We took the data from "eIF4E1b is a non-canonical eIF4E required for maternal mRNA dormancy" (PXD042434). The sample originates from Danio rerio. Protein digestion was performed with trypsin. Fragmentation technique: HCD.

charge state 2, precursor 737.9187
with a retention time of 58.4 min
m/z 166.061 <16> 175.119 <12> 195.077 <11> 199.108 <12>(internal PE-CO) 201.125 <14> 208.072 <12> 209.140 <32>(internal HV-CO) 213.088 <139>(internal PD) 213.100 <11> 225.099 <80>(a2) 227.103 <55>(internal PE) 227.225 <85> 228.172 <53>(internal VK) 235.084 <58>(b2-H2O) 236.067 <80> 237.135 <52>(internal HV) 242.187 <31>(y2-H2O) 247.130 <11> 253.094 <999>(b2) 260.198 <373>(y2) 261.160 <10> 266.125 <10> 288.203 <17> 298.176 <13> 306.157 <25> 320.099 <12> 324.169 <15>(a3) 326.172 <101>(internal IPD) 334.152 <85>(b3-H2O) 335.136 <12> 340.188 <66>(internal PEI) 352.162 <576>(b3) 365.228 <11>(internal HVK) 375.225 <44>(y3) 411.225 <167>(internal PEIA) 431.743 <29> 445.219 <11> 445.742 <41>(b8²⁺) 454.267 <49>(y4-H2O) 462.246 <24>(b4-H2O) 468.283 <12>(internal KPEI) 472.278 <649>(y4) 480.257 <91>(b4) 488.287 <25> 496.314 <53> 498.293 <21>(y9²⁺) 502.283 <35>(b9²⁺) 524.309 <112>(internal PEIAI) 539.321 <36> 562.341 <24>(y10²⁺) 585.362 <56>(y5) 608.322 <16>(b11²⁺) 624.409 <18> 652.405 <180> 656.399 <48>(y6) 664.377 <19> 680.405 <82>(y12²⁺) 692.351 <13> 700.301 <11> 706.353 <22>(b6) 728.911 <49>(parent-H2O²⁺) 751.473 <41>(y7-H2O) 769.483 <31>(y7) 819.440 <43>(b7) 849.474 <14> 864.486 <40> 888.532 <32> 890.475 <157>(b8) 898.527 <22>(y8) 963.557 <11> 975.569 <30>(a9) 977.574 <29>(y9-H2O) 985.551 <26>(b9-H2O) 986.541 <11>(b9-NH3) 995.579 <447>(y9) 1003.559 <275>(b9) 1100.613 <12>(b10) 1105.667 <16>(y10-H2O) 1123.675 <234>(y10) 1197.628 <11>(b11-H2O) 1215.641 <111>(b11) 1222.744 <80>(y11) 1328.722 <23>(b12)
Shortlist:
- DHVKPEIAIPDLK (prob. 99%)
Calculated mass: 1473.8191 Da; Matched intensity: 87%; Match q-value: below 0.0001; Observed mass: 1473.823 Da; Residues the ladder does not order: none